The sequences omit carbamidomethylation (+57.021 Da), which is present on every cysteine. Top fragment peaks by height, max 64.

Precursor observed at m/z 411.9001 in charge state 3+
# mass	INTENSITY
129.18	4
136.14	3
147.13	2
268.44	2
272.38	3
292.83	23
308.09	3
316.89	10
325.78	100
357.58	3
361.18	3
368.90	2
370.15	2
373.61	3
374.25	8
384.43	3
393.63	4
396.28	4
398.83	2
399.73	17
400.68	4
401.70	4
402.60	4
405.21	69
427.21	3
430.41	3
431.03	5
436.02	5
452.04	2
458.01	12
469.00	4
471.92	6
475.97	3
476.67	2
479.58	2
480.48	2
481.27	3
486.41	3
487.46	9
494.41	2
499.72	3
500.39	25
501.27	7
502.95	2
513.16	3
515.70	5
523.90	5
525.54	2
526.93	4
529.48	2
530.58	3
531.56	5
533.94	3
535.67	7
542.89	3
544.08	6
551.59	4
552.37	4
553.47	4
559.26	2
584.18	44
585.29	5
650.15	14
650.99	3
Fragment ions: y1 147.13, y5(2+) 292.83, b5-H2O(2+) 316.89, b5(2+) 325.78, y3 374.25, y4 487.46, y5 584.18, y5 iso1 585.29, b5 650.15, b5 iso1 650.99
Likeliest peptide: YKKDDPIVQK
Probability: 99%
Modifications: none; Molecular formula: C56H92N14O17; Theoretical neutral mass: 1232.6765 Da; Mass error: +1.6 ppm; Share of listed intensity explained: 42%; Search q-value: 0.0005; Organism: Trichococcus patagoniensis; Order not shown by the fragments: Y1-D5, V8-Q9

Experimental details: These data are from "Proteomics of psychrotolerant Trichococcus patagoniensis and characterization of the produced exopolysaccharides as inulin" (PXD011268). The sample analysed here came from Trichococcus patagoniensis. Experimental condition: strain: DSM 18806T; material: cells; treatment: growth at 30 °C; extract: French press lysate, in-gel tryptic digest; fraction: gel slice b. The protease here was trypsin. Spectra were acquired by CID fragmentation; the instrument was LTQ Orbitrap. The fragment scans are low resolution (about ±0.5 m/z).